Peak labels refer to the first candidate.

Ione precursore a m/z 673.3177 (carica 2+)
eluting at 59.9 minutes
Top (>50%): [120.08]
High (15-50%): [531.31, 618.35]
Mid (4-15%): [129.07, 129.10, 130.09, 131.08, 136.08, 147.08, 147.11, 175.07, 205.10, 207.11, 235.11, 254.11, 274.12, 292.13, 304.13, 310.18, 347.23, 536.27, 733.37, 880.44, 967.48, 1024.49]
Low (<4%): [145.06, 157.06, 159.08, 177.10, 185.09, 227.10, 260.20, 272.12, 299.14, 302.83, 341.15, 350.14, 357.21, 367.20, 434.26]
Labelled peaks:
ion	m/z
y1	147.11
y2	260.20
y3	347.23
y4	434.26
y5	531.31
y6	618.35
y7	733.37
y8	880.44
y9	967.48
y10	1024.49
b2	175.07
y1-H2O	129.10
y1-NH3	130.09
b2-H2O	157.06
b3-H2O	304.13
a2	147.08
internal GS	145.06
internal FG-CO	177.10
internal SP	185.09
internal FG	205.10
internal SF-CO	207.11
internal SF	235.11
internal SPS-H2O	254.11
internal SPS	272.12
internal SFG-H2O	274.12
internal SFG	292.13
internal SFD	350.14
imm(F)	120.08
Hits:
  SSFGSFDSPSSIK	99%
PTMs: none | Intensity explained: 84% | Bond coverage: 11 of 12 | Protein: NADP-dependent malic enzyme (maeB, B4EY66) | Protein positions: 635-647 | Organism: Proteus mirabilis | Precursor neutral mass: 1344.621 Da | Order taken from the database: none

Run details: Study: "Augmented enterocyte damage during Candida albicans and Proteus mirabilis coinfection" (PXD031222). The study's record names Candida albicans and Proteus mirabilis HI4320. Sample conditions: strain: HI4320; medium: KBM cell culture medium; treatment: none (unconditioned medium); time: 5 h. Proteolysis: trypsin. These spectra were measured on Q Exactive HF.